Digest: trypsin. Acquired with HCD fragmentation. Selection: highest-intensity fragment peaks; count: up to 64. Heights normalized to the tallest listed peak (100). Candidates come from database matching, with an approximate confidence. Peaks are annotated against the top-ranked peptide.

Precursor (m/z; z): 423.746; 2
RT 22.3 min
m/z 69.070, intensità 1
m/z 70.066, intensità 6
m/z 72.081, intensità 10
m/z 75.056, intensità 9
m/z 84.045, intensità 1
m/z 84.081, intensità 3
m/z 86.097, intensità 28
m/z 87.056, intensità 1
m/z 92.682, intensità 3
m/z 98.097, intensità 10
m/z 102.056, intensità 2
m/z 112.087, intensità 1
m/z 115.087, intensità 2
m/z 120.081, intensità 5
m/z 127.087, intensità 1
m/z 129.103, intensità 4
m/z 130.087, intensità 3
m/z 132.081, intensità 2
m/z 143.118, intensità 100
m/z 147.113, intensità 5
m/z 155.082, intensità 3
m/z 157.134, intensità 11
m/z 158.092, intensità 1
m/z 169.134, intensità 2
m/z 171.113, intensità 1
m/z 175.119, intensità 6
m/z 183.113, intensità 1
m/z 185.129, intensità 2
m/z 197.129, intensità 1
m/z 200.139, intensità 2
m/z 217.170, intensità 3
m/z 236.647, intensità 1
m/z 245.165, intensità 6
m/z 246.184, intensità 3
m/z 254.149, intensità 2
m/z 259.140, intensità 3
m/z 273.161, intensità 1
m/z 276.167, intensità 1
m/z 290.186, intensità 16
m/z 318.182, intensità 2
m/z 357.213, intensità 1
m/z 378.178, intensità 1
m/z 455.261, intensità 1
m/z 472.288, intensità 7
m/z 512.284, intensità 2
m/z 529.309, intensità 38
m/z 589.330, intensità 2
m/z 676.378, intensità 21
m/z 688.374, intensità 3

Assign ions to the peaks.
175.119: y_1 +R, 276.167: y_2 +T, 472.288: y_4 +PV, 236.647: y_4++, 529.309: y_5 +G, 676.378: y_6 +F, 171.113: b_1 +(+57.02)-I, 318.182: b_2 +F, 158.092: y_1-NH3, 259.140: y_2-NH3, 455.261: y_4-NH3, 512.284: y_5-NH3, 143.118: a_1, 290.186: a_2, 127.087: internal GP-CO, 155.082: internal GP, 169.134: internal PV-CO, 197.129: internal PV, 254.149: internal GPV, 70.066: immonium P, 72.081: immonium V, 86.097: immonium L/I, 112.087: immonium R-NH3, 120.081: immonium F

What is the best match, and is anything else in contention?
- (+57.02)-IFGPVTR [strong, 85%]

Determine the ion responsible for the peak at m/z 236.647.
The annotation at m/z 236.647 is y_4++, which stands for the last 4 residues (PVTR), charge 2+.

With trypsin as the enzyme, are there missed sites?
No missed sites.